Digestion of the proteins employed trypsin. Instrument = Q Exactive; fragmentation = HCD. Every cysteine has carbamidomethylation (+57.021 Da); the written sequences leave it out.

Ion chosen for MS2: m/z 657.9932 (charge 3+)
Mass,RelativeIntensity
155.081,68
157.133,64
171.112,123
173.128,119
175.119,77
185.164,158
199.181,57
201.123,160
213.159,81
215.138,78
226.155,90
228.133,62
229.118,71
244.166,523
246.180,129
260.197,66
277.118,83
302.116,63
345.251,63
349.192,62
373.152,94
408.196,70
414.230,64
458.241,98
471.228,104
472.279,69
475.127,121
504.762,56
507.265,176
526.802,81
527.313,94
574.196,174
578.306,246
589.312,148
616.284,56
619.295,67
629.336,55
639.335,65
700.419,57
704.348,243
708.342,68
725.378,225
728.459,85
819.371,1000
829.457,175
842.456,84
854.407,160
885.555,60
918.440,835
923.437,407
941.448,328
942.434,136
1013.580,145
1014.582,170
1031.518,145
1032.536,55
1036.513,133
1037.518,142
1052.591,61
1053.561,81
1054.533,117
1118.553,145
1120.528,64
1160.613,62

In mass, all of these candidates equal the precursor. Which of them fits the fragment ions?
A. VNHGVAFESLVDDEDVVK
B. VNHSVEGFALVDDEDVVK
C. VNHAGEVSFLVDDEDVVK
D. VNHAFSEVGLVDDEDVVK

A. b and y ions that find a matching peak: 17 for A, 11 for B, 11 for C and 11 for D.

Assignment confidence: very strong, 99%
Assigned peaks: 819.371 is y_7; 918.440 is y_8; 923.437 is b_9-H2O; 941.448 is b_9; 578.306 is b_6; 704.348 is y_6; 725.378 is b_7; 507.265 is b_5; 201.123 is SL internal; 854.407 is b_8; 185.164 is LV-CO internal; 589.312 is y_5; 1031.518 is y_9; 1118.553 is y_10; 1037.518 is b_10-NH3; 1036.513 is b_10-H2O; 246.180 is y_2; 171.112 is VA internal; 475.127 is DDED internal; 173.128 is y_3++; 1054.533 is b_10; 471.228 is b_9++; 277.118 is FE internal; 213.159 is LV internal; 408.196 is b_4; 708.342 is b_7-NH3; 345.251 is y_3; 228.133 is GVA internal